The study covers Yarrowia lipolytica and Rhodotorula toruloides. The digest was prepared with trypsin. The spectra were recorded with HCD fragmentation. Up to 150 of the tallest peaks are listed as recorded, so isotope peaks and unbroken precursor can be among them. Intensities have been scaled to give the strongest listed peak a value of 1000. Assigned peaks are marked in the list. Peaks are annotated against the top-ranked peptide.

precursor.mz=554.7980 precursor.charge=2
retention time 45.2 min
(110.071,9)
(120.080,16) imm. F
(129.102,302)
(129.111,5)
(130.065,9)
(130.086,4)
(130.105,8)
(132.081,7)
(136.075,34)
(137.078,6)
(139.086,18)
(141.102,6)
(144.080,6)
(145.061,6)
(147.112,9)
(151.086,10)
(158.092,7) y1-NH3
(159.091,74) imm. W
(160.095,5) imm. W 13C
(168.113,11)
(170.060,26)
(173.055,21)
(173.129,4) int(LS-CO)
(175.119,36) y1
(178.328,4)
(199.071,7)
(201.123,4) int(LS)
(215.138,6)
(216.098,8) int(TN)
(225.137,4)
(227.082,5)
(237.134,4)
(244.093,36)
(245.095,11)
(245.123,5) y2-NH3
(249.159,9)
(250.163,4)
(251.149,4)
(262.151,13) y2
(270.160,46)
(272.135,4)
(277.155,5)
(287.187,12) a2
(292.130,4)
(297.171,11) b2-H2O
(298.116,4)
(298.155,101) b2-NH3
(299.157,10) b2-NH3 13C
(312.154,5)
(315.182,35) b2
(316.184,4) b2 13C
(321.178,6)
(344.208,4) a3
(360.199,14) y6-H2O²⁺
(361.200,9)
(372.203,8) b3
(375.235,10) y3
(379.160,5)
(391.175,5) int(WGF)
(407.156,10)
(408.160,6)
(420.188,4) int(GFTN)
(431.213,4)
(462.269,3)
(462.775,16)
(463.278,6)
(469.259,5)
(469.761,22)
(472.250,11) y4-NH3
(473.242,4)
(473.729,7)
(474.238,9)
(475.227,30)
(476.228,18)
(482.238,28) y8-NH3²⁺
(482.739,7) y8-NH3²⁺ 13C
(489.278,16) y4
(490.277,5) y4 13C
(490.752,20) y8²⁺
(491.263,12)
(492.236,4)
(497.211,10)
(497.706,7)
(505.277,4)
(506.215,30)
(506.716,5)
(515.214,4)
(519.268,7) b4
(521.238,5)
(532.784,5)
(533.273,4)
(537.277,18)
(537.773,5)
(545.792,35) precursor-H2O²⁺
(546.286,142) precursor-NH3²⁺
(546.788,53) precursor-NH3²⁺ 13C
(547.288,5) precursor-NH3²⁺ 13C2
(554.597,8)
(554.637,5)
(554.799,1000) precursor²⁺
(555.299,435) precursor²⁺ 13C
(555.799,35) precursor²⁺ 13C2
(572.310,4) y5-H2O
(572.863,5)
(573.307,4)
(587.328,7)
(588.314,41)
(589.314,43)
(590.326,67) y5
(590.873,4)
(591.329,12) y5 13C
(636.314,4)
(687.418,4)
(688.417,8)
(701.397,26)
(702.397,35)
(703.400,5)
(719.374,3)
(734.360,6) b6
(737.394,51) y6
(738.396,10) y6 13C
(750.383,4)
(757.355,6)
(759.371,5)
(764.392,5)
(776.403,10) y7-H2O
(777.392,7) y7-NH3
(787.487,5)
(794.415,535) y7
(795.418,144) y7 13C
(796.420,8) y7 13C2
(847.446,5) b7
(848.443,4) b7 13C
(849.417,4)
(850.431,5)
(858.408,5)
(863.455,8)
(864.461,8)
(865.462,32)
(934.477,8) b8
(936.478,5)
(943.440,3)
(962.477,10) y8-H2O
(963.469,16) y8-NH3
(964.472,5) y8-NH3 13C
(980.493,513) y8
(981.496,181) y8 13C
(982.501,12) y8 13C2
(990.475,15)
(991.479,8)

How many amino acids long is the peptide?
It has 9 residues.

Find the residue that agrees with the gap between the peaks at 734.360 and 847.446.
Spacing 113.086 -> leucine or isoleucine (L/I), residue mass 113.084.

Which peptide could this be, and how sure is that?
1. KWGFTNLSR - confident
Another precursor seems to contribute: DGAYLLNNAR/2 at m/z 553.78, with b2 173.06, b3 244.09, b4 407.16, y4 474.24, y5 587.33